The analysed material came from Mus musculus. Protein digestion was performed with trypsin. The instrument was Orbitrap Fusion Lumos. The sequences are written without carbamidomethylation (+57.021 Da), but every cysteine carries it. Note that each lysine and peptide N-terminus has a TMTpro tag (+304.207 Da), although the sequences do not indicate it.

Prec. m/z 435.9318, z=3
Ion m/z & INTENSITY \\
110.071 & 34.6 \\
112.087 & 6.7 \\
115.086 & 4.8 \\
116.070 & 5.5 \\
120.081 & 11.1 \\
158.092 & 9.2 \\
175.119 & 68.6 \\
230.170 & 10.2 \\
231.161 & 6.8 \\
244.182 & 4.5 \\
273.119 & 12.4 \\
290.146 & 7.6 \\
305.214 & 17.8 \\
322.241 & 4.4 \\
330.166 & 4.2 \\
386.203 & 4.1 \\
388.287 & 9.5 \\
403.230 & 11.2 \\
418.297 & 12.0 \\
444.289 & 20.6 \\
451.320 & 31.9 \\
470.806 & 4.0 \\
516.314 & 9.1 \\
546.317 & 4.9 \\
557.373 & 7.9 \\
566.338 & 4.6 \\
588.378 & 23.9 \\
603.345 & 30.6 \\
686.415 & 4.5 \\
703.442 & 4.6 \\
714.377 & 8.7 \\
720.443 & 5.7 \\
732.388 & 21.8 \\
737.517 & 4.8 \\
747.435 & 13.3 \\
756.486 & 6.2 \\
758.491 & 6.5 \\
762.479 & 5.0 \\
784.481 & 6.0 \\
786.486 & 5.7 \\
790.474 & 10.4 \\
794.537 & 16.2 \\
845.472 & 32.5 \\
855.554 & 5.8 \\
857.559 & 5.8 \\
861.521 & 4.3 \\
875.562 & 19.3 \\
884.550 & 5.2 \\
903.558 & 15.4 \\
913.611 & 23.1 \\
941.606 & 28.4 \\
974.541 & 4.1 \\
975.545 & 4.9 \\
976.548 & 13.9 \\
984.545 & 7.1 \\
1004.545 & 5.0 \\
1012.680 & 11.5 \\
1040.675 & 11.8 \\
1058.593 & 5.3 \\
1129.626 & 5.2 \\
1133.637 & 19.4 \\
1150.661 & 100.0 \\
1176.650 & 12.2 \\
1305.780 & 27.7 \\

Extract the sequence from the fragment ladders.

Given a precursor m/z of 435.9318 and a charge of 3+, the neutral mass equals 1304.774 Da.

y ions, from the C-terminus, starting at water plus a proton (19.018):
y1 175.119: +156.101 = R
y2 290.146: +115.027 = D
y3 403.230: +113.084 = L/I
y4 516.314: +113.084 = L/I
y5 603.345: +87.031 = S
y6 732.388: +129.043 = E
y7 845.472: +113.084 = L/I
Gap between the last y ion and the whole peptide (MH+): 460.31 = R with the terminal +304.21

b series, reading in from the N-terminus, initial value a proton (1.007):
b 703.442: +702.435 = unidentified residues
b 790.474: +87.032 = S
b 903.558: +113.084 = L/I
Taking water and the last b ion from MH+ leaves 384.21 = unidentified residues

The match is the peptide RIESLIDR. Its calculated mass is 1304.774 Da. These steps cannot tell L from I.

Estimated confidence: 99%
What each peak is: 175.119 is y1 +R, 290.146 is y2 +D, 403.230 is y3 +I, 516.314 is y4 +L, 603.345 is y5 +S, 732.388 is y6 +E, 845.472 is y7 +I, 231.161 is b1²⁺ +R, 703.442 is b3 +IE, 790.474 is b4 +S, 903.558 is b5 +L, 566.338 is b7²⁺ +ID, 158.092 is y1-NH3, 273.119 is y2-NH3, 386.203 is y3-NH3, 714.377 is y6-H2O, 557.373 is b2-NH3, 686.415 is b3-NH3, 762.479 is a4, 875.562 is a5, 1305.780 is prec, 330.166 is int IES, 112.087 is imm(R-NH3), 305.214 is cleaved tag